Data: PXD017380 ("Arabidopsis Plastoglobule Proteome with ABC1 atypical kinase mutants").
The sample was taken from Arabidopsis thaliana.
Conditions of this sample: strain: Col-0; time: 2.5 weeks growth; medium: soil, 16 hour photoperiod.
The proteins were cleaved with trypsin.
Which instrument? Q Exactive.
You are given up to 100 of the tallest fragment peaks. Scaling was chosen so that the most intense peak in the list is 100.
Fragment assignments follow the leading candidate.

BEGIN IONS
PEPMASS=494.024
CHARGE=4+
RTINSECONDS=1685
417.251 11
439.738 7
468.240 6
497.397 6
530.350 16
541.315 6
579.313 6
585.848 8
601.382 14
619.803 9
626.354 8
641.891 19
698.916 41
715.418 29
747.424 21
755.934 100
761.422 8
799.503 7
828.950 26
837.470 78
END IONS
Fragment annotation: y3 417.251 | y4 530.350 | y5 601.382 | y11++ 641.891 | y12++ 698.916 | y6 715.418 | y13-NH3++ 747.424 | y13++ 755.934 | y14-NH3++ 828.950 | y14++ 837.470
Top candidate: VAEYNNIRGQLNAINRK
Est. probability: 99%
Alternative assignments: none in contention
Modified residues: none | Bond coverage: 8 of 16 | Observed mass: 1972.067 Da | Order not fixed by the main ion series: V1-E3, I7-L11, N15-K17